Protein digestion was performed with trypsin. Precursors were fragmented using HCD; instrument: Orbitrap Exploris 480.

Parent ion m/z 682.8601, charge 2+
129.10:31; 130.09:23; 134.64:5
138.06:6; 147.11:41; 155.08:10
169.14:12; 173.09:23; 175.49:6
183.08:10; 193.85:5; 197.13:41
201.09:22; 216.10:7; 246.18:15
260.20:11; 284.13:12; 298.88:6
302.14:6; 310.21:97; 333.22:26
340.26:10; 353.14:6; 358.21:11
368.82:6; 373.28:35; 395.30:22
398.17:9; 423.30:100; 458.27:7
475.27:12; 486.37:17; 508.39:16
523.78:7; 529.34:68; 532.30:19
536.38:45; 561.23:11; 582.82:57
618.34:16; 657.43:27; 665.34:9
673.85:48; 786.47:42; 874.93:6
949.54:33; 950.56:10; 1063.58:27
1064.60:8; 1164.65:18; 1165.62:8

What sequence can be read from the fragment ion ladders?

Precursor record: m/z 682.8601 | charge 2+ | neutral mass 1363.706 Da.

y-ion series, C-terminus onward, starting at 19.018 (water plus a proton):
y1 147.11: +128.09 = K
y2 246.18: +99.07 = V
y3 333.22: +87.04 = S
y5 529.34: +196.12 = a gap that fits P + V (order open)
y6 657.43: +128.09 = K
y7 786.47: +129.04 = E
y8 949.54: +163.07 = Y
y9 1063.58: +114.04 = N
y10 1164.65: +101.07 = T
Beyond the last y ion, up to the whole peptide (MH+): 200.06 = a gap that fits A + E, or C + P (order open)

The b ions, taken from the N-terminus, build up from a proton (1.007):
b2 201.09: +200.08 = a gap that fits A + E (order open)
b3 302.14: +101.05 = T

Combined: <gap 200.08>TNYEK<gap 196.12>SVK. These steps give only the mass of each gap.

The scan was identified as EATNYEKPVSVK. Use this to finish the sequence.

200.08: EA, 200.080 by calculation
196.12: PV, 196.121 by calculation
Whole peptide: calculated 1363.698 Da, measured 1363.706.

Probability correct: 0.99
Fragment annotation: y1 at 147.11 | y2 at 246.18 | y3 at 333.22 | y5 at 529.34 | y6 at 657.43 | y7 at 786.47 | y8 at 949.54 | y8^2 at 475.27 | y9 at 1063.58 | y9^2 at 532.30 | y10 at 1164.65 | y10^2 at 582.82 | y11^2 at 618.34 | b2 at 201.09 | b3 at 302.14 | y1-H2O at 129.10 | y1-NH3 at 130.09 | y9-NH3^2 at 523.78 | b2-H2O at 183.08 | b3-H2O at 284.13 | b4-H2O at 398.17 | b5-H2O at 561.23 | a2 at 173.09 | precursor-H2O^2 at 673.85 | internal PV-CO at 169.14 | internal PV at 197.13 | internal TN at 216.10